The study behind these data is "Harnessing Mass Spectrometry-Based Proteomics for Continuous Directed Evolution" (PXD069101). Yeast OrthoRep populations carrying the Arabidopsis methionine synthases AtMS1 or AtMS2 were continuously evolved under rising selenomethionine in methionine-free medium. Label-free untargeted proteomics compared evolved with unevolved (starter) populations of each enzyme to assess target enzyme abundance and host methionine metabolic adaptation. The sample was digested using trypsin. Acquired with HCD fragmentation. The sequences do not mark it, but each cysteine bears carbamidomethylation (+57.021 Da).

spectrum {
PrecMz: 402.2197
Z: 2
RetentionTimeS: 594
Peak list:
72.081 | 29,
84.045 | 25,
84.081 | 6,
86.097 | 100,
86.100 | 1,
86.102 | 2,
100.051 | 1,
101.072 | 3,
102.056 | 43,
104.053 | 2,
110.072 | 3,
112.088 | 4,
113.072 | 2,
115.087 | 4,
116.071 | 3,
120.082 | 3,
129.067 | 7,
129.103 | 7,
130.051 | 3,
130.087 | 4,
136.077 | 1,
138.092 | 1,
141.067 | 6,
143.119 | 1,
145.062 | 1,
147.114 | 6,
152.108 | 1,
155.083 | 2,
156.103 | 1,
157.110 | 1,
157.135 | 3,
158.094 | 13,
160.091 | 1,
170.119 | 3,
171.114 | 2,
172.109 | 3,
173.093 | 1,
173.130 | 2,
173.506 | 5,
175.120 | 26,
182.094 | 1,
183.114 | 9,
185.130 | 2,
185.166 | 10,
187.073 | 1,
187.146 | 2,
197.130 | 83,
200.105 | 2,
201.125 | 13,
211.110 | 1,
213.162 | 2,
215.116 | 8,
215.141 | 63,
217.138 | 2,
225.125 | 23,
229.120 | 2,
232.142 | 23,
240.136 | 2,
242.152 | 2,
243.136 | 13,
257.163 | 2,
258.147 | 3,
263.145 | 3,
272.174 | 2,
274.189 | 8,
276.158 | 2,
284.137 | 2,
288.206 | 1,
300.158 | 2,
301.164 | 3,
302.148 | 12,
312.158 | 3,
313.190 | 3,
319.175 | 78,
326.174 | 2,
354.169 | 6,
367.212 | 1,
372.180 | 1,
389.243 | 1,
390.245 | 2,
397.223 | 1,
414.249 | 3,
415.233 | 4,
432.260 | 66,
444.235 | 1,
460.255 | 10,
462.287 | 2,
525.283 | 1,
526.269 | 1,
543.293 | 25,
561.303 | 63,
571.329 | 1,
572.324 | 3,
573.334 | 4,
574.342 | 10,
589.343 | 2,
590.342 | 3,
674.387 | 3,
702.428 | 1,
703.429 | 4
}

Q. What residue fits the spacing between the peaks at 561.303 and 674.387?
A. The match is leucine or isoleucine (L/I): gap 113.084, residue mass 113.084.

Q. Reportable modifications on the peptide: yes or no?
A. Modifications to report: none.

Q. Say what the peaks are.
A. imm L/I (86.097) | y3 (319.175) | y4 (432.260) | y5 (561.303) | a2 (215.141) | a1 (102.056) | y1 (175.120) | imm E-H2O (84.045) | y5-H2O (543.293) | y2 (232.142) | b2-H2O (225.125) | y1-NH3 (158.094) | b2 (243.136) | int. LS (201.125) | y3-NH3 (302.148) | int. LS-H2O (183.114) | y2-NH3 (215.116) | b3-H2O (354.169) | imm R-NH3 (112.088) | y4-NH3 (415.233) | int. LSG (258.147) | y4-H2O (414.249) | y6 (674.387) | y3-H2O (301.164) | int. LS-CO (173.130) | int. LSG-H2O (240.136) | int. SG (145.062) | y1-H2O (157.110) | b3 (372.180)

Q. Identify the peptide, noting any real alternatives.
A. ELELSGR
Confidence: near certain